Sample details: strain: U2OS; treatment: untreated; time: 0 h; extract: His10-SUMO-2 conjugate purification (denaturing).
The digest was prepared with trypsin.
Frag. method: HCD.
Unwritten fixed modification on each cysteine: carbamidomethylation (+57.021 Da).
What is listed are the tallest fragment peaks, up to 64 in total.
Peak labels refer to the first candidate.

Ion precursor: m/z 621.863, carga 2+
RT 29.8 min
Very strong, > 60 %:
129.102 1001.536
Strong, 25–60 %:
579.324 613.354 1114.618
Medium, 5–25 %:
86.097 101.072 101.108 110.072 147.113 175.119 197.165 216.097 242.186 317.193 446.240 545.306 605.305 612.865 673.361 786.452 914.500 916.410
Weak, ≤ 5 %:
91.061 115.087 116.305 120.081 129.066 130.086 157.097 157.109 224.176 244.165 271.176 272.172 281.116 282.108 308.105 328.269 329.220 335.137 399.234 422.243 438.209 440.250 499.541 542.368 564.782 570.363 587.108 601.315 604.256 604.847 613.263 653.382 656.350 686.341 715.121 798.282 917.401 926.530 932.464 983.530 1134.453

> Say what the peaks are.
86.097 -> L/I immonium; 101.072 -> Q immonium; 101.108 -> a(1)+; 157.109 -> y(1)-H2O+; 175.119 -> y(1)+; 216.097 -> internal-SQ; 224.176 -> b(2)-H2O+; 242.186 -> b(2)+; 317.193 -> y(3)+; 329.220 -> b(3)+; 440.250 -> b(4)-NH3+; 446.240 -> y(4)+; 542.368 -> a(5)+; 545.306 -> y(5)+; 570.363 -> b(5)+; 612.865 -> prec-H2O++; 613.354 -> prec-NH3++; 673.361 -> y(6)+; 786.452 -> y(7)+; 914.500 -> y(8)+; 926.530 -> b(8)+; 983.530 -> y(9)-H2O+; 1001.536 -> y(9)+; 1114.618 -> y(10)+

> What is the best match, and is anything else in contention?
KLSQLQVEAAR
Match probability: 99%
Lower-ranked matches: -